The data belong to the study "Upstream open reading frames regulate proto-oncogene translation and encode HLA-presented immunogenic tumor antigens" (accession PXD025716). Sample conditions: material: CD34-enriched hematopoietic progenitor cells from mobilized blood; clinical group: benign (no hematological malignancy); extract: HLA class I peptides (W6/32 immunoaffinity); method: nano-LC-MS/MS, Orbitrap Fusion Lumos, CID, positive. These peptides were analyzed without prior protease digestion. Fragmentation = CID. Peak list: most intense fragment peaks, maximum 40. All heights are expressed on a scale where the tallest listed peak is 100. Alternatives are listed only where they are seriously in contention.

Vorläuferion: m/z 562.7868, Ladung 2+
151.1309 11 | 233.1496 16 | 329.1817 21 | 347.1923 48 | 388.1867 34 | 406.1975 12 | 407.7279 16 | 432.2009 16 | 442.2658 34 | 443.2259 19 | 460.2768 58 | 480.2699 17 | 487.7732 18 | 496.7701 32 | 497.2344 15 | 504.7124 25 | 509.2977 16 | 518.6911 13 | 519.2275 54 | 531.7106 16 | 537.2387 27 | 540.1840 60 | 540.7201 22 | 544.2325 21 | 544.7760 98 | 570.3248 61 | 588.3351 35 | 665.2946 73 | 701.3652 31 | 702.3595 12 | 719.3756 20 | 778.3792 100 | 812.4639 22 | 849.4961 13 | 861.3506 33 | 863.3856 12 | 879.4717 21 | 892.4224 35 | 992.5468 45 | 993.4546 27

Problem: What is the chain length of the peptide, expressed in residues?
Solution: 9 residues.

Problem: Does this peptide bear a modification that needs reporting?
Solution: Negative.

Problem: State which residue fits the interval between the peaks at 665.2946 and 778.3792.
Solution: Peak-to-peak difference 113.0846; matches leucine or isoleucine (L/I), residue mass 113.0841.

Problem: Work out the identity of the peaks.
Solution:
y(2) +TI 233.1496
y(3) +N 347.1923
y(4) +L 460.2768
y(5) +Q 588.3351
y(6) +M 719.3756
b(3) +EYL 406.1975
b(4) +M 537.2387
b(5) +Q 665.2946
b(6) +L 778.3792
b(7) +N 892.4224
y(3)-H2O 329.1817
y(4)-H2O 442.2658
y(5)-H2O 570.3248
y(6)-H2O 701.3652
b(3)-H2O 388.1867
b(4)-H2O 519.2275

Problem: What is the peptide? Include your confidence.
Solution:
1) EYLMQLNTI, probability 0.99